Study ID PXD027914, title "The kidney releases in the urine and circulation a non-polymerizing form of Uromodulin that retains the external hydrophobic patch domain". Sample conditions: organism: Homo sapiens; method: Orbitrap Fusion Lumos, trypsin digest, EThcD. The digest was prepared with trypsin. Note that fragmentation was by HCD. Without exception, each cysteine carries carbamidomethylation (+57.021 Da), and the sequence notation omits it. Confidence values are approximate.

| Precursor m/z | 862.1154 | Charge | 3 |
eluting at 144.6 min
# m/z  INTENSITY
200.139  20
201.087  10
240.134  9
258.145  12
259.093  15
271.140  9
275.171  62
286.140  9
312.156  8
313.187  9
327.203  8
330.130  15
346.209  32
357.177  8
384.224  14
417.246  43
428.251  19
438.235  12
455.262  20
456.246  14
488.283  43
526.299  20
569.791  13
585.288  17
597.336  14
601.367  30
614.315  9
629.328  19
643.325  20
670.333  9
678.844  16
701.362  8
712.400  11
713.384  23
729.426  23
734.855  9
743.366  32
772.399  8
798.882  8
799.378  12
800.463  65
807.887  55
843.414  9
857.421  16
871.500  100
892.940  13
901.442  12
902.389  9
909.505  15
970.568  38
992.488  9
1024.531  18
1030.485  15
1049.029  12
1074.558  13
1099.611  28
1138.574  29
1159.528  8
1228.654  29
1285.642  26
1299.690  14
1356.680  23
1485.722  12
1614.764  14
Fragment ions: y2 (275.171), y3 (346.209), y4 (417.246), y5 (488.283), y6 (601.367), y7 (729.426), y8 (800.463), y9 (871.500), y10 (970.568), y11 (1099.611), y12 (1228.654), y13 (1299.690), b3 (286.140), b5 (456.246), b6 (585.288), b7 (713.384), b9 (909.505), b10 (1024.531), b11 (1138.574), b11++ (569.791), b12 (1285.642), b12++ (643.325), b13 (1356.680), b13++ (678.844), b14 (1485.722), b14++ (743.366), b15 (1614.764), b15++ (807.887), b16++ (857.421), b17++ (892.940), b19++ (992.488), b20++ (1049.029), y7-NH3 (712.400), y15-NH3++ (772.399), b5-H2O (438.235), b13-NH3++ (670.333), b14-NH3++ (734.855), b15-H2O++ (798.882), b15-NH3++ (799.378), a3 (258.145), a5 (428.251), internal-AK (200.139), internal-AE (201.087), internal-EE (259.093), internal-AAQ (271.140), internal-PVD (312.156), internal-AQL (313.187), internal-LAAA (327.203), internal-AEE (330.130), internal-GEGI (357.177), internal-AAQL (384.224)
Likeliest peptide: VGEGIEKPVDNFAEEVAAQLAAAKQ, probability 0.99
Chemical formula: C113H182N30O39 | Precursor mass error: +2.4 ppm | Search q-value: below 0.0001 | Residues the ladder does not order: V1-E3, G4-I5, P8-V9, K24-Q25